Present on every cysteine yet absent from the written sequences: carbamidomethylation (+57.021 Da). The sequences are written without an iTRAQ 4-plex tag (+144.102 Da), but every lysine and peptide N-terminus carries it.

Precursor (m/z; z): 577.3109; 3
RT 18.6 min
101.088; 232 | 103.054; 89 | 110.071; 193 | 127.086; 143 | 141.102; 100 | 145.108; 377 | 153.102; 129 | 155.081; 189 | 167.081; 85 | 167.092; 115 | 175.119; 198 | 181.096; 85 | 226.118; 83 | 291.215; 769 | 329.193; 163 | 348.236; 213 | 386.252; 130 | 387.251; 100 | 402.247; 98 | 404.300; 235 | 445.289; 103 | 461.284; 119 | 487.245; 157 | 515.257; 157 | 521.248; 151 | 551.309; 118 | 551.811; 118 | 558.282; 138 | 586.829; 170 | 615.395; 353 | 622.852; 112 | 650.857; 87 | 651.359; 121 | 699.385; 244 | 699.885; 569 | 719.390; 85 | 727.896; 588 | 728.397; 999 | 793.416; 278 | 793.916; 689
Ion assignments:
* 145.108 = cleaved tag
* 226.118 = int. PGA
* 291.215 = y1+
* 386.252 = y5++
* 404.300 = y2+
* 487.245 = b4+
* 551.309 = y9++
* 551.811 = y9++ isotope
* 558.282 = b5+
* 586.829 = y10++
* 615.395 = y4+
* 650.857 = y12++
* 651.359 = y12++ isotope
* 699.385 = y13++
* 727.896 = y14++
* 728.397 = y14++ isotope
Best hit: MGPGAASGGERPNLK, confident, 99%
Mods: only the fixed ones; Chemical formula: C67[13C]6H124N22[15N]2O22S; Calculated monoisotopic mass: 1728.9185 Da; Precursor error: -4.4 ppm; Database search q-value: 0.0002; Measured neutral mass: 1728.911 Da

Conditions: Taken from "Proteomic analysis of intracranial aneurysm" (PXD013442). This one is from Homo sapiens. The enzyme used for digestion was trypsin. Note that the data were acquired on LTQ Orbitrap with HCD fragmentation.